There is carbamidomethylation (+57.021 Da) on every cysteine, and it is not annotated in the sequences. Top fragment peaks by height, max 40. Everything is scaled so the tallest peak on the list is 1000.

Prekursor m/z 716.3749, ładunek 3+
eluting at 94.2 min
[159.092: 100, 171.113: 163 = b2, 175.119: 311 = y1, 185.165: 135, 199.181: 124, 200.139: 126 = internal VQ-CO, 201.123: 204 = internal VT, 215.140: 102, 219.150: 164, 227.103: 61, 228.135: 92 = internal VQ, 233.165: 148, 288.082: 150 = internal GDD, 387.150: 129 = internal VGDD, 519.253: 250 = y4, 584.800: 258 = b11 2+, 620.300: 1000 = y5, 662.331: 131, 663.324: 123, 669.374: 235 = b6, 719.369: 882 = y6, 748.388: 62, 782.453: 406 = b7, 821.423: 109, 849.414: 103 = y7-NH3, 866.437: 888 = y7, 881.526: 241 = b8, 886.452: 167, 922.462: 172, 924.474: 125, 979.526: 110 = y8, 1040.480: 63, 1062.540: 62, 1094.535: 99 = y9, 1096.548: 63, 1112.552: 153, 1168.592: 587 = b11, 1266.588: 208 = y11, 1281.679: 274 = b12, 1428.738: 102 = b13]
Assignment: LGDRVQLVGDDLFVTNTER (very high, 99%)
Elemental formula: C92H151N27O32
Calculated monoisotopic mass: 2146.1018 Da
Precursor error: +0.5 ppm
Bond coverage: 11 of 18
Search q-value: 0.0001
Precursor neutral mass: 2146.103 Da

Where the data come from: Cleavage enzyme: trypsin.